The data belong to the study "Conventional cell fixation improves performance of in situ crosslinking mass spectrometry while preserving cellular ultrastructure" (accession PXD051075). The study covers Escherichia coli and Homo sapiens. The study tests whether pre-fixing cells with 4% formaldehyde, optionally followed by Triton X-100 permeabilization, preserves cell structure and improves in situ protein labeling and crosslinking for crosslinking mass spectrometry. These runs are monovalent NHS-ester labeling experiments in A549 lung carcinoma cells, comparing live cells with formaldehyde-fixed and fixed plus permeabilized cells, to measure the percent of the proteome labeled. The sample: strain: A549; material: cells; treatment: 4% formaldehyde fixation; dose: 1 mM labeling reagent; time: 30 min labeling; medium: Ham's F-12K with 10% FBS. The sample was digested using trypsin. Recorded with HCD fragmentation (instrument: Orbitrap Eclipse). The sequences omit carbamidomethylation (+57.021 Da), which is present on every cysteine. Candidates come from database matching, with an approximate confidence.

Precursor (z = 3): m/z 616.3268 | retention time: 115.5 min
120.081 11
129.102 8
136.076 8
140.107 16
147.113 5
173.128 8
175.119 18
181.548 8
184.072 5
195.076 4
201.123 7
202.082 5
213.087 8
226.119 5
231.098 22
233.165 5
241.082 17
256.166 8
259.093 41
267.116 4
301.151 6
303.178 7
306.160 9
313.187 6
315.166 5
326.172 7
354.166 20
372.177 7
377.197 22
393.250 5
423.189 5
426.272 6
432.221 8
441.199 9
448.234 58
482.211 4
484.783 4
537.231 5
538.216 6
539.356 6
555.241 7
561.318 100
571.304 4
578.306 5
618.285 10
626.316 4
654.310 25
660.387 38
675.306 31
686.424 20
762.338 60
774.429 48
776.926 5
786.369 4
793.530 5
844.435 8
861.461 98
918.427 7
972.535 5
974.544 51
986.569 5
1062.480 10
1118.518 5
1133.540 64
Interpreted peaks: 762.338 (y8), 675.306 (y7), 686.424 (b6), 175.119 (y1), 120.081 (imm(F)), 618.285 (y6), 1062.480 (y12), 432.221 (y4), 256.166 (b2), 918.427 (y10), 303.178 (y3), 539.356 (b5), 301.151 (internal VGSG), 426.272 (b4), 313.187 (b3), 202.082 (internal GSG), 393.250 (b7++), 184.072 (internal GSG-H2O), 986.569 (b10), 484.783 (b10-H2O++)
Peptide: AK(+56.03)GILFVGSGVSGGEEGAR (85%)
PTMs: propionylation on K2
Theoretical neutral mass: 1845.9585 Da
Mass error: +0.1 ppm
Share of listed intensity explained: 23%
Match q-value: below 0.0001
Protein's organism: Homo sapiens
Order not shown by the fragments: A1-K2, G8-S9, G14-E15, G17-A18